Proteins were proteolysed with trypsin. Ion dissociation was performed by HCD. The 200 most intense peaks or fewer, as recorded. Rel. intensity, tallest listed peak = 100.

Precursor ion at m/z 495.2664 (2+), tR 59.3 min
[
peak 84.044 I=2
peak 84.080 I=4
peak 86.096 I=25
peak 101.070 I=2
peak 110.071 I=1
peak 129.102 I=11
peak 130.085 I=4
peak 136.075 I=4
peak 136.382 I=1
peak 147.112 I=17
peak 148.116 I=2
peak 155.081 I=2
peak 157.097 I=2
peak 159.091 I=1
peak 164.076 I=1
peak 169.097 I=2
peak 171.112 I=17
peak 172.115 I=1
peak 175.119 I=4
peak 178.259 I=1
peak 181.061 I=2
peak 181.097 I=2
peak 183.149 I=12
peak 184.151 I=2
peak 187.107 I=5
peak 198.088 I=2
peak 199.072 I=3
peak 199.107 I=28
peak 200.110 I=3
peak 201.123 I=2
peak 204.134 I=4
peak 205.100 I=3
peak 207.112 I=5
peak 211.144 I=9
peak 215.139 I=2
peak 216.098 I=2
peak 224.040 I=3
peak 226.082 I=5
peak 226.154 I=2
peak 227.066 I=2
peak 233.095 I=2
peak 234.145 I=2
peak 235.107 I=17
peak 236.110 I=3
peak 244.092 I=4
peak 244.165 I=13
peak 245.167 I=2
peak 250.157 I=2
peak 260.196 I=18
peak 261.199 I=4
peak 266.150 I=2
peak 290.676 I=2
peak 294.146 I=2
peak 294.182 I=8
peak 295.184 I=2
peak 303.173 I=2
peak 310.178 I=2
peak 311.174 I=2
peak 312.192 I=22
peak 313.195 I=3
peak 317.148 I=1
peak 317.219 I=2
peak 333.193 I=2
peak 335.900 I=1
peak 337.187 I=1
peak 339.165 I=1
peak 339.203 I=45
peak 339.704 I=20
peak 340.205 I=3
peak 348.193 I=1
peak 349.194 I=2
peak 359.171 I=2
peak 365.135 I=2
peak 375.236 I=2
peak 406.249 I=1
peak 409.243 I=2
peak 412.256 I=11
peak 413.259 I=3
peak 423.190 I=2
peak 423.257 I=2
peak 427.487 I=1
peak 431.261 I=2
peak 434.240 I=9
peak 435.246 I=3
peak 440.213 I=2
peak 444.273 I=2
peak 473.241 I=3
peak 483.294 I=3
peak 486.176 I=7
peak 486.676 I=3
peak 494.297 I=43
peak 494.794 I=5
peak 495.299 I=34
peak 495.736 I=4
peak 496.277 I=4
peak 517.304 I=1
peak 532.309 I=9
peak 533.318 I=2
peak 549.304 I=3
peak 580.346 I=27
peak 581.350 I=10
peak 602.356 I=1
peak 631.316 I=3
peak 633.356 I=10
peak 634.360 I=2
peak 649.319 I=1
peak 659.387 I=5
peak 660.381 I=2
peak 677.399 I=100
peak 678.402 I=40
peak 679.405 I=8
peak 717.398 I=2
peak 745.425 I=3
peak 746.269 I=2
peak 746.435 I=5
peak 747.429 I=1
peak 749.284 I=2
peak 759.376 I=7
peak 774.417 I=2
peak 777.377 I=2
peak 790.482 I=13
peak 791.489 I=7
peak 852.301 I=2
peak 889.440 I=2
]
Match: ENLTTNIGK
Reliability: confident
Runners-up: -
Chemical formula: C41H72N12O16
Error: -0.7 ppm
Cleavages seen: 7 of 8
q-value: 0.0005
Observed mass: 988.518 Da
Order not fixed by the main ion series: E1-N2
Explained peaks:
84.044: Imm-E-H2O
84.080: Imm-K-NH3
86.096: Imm-L/I
129.102: y1-H2O
130.085: y1-NH3
147.112: y1
148.116: y1 M+1
187.107: y2-NH3
204.134: y2
216.098: a2
226.082: b2-H2O
227.066: b2-NH3
244.092: b2
317.219: y3
339.165: b3-H2O
431.261: y4
440.213: b4-H2O
532.309: y5
633.356: y6
634.360: y6 M+1
746.435: y7